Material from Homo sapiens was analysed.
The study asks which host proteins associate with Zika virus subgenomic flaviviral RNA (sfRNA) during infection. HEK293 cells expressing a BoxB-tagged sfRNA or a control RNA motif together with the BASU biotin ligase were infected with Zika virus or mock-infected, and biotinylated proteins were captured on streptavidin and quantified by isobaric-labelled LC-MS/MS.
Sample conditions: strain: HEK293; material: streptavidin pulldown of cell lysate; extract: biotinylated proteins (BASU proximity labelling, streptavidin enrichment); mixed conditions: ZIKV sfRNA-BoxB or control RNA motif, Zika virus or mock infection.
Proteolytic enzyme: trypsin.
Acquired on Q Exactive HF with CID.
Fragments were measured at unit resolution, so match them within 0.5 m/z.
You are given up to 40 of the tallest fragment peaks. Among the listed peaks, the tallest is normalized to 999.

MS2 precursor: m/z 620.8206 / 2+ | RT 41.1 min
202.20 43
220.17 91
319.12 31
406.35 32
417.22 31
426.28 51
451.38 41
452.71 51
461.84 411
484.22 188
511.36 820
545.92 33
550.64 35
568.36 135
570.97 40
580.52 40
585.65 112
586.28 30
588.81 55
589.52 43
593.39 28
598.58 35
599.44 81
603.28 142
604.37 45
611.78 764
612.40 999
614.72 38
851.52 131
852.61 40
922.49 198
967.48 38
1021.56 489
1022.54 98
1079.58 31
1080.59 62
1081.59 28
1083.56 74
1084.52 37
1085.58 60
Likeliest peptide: [TMTpro]-TSQTEAVNS - 99%
Mods: a TMTpro tag on the N-terminus
Formula: C44[13C]7H86N12[15N]2O21
Theoretical neutral mass: 1239.6268 Da
Precursor mass error: -0.1 ppm
Protein match: Spermatogenesis-associated serine-rich protein 2 (SPATS2, Q86XZ4)
Residues: 537-545
Stretches of unproven order: S2-E5, N8-S9
Fragment ions:
| m/z | ion |
|---|---|
| 202.20 | y2-H2O |
| 220.17 | y2 |
| 319.12 | y3 |
| 406.35 | b1 |
| 593.39 | a3 |
| 603.28 | b3-H2O or y6-NH3 |
| 611.78 | precursor-H2O(2+) |
| 851.52 | b5 |
| 852.61 | b5 M+1 |
| 922.49 | b6 |
| 1021.56 | b7 |
| 1022.54 | b7 M+1 |